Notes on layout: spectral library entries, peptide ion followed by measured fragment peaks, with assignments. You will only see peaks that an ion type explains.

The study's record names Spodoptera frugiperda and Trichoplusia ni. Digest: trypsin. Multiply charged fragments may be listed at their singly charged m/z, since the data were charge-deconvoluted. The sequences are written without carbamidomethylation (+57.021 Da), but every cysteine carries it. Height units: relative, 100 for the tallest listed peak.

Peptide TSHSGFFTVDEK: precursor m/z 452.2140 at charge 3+
120.081	100 (immonium F)
129.102	14 (y1-H2O)
130.086	5 (y1-NH3)
147.113	22 (y1)
189.089	3 (b2)
225.097	10 (int SH)
245.076	4 (int DE)
258.145	22 (y2-H2O)
276.156	37 (y2)
308.135	3 (b3-H2O)
316.151	5 (int TVD)
326.146	4 (b3)
391.181	25 (y3)
470.203	6 (b5)
490.251	27 (y4)
589.275	34 (a6)
591.298	45 (y5)
599.259	11 (b6-H2O)
617.270	32 (b6)
738.365	5 (y6)
764.337	5 (b7)
Probability: 0.99

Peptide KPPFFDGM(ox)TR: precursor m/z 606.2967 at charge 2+
120.080	1 (immonium F)
175.119	6 (y1)
208.145	5 (b2-H2O)
226.156	8 (b2)
480.224	6 (y4)
574.300	7 (p-CH4SO++)
595.255	2 (y5)
597.299	3 (p-H2O++)
597.788	2 (p-NH3++)
742.326	7 (y6)
825.393	6 (y7-CH4SO)
889.393	11 (y7)
922.441	47 (y8-CH4SO)
986.440	61 (y8)
1019.493	40 (y9-CH4SO)
1083.493	100 (y9)
Probability: 0.99

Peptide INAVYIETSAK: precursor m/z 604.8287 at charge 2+
129.102	8 (y1-H2O)
130.086	6 (y1-NH3)
136.076	9 (immonium Y)
147.112	10 (y1)
211.107	6 (b2-NH3)
228.134	46 (b2)
299.172	35 (b3)
406.228	9 (y4)
648.360	12 (y6)
811.421	100 (y7)
910.488	26 (y8)
981.520	40 (y9)
1095.583	17 (y10)
Probability: 0.99

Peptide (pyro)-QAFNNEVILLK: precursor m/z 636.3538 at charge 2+
120.081	100 (immonium F)
129.102	14 (y1-H2O)
130.086	12 (y1-NH3)
147.113	56 (y1)
260.197	51 (y2)
373.283	59 (y3)
486.366	24 (y4)
541.213	15 (b5-NH3)
585.433	43 (y5)
670.243	23 (b6-NH3)
687.276	57 (b6)
714.468	20 (y6)
828.528	18 (y7)
Probability: 0.99